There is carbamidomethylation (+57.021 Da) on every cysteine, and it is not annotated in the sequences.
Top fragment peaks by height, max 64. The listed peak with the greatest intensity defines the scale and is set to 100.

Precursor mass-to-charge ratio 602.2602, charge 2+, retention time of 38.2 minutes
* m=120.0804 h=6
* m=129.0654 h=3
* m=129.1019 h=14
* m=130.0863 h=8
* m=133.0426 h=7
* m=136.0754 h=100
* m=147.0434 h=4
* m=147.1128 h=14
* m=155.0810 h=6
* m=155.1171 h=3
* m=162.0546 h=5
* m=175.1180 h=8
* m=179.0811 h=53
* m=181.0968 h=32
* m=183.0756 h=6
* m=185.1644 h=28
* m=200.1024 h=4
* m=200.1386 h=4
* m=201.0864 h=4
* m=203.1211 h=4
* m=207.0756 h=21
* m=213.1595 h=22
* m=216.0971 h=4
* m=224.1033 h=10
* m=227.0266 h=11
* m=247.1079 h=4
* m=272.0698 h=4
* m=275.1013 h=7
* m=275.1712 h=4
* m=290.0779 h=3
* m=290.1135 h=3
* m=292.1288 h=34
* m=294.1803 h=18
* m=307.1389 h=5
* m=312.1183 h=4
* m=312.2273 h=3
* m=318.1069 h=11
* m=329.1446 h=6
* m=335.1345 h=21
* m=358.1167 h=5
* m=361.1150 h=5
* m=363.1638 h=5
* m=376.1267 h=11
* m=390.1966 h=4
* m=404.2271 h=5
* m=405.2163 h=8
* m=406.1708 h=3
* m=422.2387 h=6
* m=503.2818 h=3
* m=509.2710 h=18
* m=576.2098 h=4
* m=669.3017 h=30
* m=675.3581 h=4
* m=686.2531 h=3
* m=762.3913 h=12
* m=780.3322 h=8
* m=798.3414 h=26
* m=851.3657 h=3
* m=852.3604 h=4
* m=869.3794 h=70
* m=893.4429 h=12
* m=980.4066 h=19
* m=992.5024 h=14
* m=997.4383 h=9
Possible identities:
1. [+43.0058]-YQAECSQFK 75%
Observed mass: 1202.506 Da
Annotation: 120.0804 is imm F, 129.1019 is y1-18, 130.0863 is y1-17, 133.0426 is imm C(cam), 136.0754 is imm Y, 147.1128 is y1, 179.0811 is a1, 183.0756 is internal AE-18, 200.1024 is internal QA, 201.0864 is internal AE, 207.0756 is b1, 216.0971 is internal SQ, 272.0698 is internal EC-18, 290.0779 is internal EC, 294.1803 is y2, 307.1389 is a2, 318.1069 is b2-17, 329.1446 is internal QAE, 335.1345 is b2, 358.1167 is internal CSQ-18, 361.1150 is internal AEC, 363.1638 is internal SQF, 376.1267 is internal CSQ, 404.2271 is y3-18, 405.2163 is y3-17, 406.1708 is b3, 422.2387 is y3, 509.2710 is y4, 669.3017 is y5, 780.3322 is y6-18, 798.3414 is y6, 851.3657 is y7-18, 852.3604 is y7-17, 869.3794 is y7, 980.4066 is y8-17, 997.4383 is y8

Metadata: In terms of species, the sample is from Homo sapiens. Recorded for this sample: strain: HepG2-NTCP-K7; material: cell extract; time: 5 min; extract: streptavidin bead pull-down, urea elution. Proteolytic enzyme: trypsin. Setup: Orbitrap Exploris 480, HCD.